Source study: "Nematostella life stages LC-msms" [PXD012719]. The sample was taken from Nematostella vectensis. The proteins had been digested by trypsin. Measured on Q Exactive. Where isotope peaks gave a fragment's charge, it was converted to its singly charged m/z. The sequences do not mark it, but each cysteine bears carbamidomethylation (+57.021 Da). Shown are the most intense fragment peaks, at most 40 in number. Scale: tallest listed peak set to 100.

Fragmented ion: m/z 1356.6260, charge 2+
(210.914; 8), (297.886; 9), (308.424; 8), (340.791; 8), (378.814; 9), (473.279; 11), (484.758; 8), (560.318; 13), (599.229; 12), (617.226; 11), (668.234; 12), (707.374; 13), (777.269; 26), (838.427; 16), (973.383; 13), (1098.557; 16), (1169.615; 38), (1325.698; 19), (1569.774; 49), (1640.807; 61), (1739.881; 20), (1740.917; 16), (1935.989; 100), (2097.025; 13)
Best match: TPECECPVVADEGVAFLMFSGLQR
Confidence in the match: 99%
PTMs: only the fixed ones
Elemental formula: C117H182N30O38S3
Mass error: -0.7 ppm
Backbone bonds with an ion: 12 of 23
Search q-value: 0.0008
Protein: RING-type E3 ubiquitin transferase (NEMVEDRAFT_v1g244505, A7SDG7)
Position in protein: 353-376
Species: Nematostella vectensis
Labelled peaks:
ion	m/z
y4	473.279
y5	560.318
b5	617.226
y6	707.374
b6	777.269
y7	838.427
b8	973.383
y9	1098.557
y10	1169.615
y12	1325.698
y14	1569.774
y15	1640.807
y16	1739.881
y18	1935.989